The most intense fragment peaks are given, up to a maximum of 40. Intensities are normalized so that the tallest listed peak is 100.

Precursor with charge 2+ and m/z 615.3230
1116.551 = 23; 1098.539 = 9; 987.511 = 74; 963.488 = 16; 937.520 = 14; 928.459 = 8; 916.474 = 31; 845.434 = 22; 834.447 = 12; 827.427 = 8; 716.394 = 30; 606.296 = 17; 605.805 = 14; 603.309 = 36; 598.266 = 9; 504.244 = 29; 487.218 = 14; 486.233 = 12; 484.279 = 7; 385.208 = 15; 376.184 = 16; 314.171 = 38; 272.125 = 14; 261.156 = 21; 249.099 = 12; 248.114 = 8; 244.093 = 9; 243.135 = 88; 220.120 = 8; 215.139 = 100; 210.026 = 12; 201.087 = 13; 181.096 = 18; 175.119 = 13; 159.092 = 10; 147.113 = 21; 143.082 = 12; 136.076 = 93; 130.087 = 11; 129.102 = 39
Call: IEAAELVQDNK [very strong, 99%]
Mods: none
Elemental formula: C52H88N14O20
Calculated mass: 1228.6299 Da
Explained intensity: 72%
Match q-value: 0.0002
Observed mass: 1228.631 Da
Peak annotations:
| m/z | ion |
|---|---|
| 129.102 | y_1-18 |
| 130.087 | y_1-17 |
| 143.082 | internal AA |
| 147.113 | y_1 |
| 201.087 | internal EA |
| 215.139 | a_2 |
| 243.135 | b_2 |
| 244.093 | internal QD |
| 261.156 | y_2 |
| 272.125 | internal EAA |
| 314.171 | b_3 |
| 376.184 | y_3 |
| 385.208 | b_4 |
| 486.233 | y_4-18 |
| 487.218 | y_4-17 |
| 504.244 | y_4 |
| 603.309 | y_5 |
| 716.394 | y_6 |
| 827.427 | y_7-18 |
| 845.434 | y_7 |
| 916.474 | y_8 |
| 987.511 | y_9 |
| 1098.539 | y_10-18 |
| 1116.551 | y_10 |

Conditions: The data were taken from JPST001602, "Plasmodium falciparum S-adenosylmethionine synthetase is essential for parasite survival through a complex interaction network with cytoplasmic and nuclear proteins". The sample: organism: Plasmodium falciparum; strain: NF54; extract: streptavidin pull-down of biotinylated proteins; method: nanoLC-MS/MS Orbitrap Exploris 480 DDA positive mode. The protein sample was treated with trypsin for digestion. Method used for fragmentation: HCD.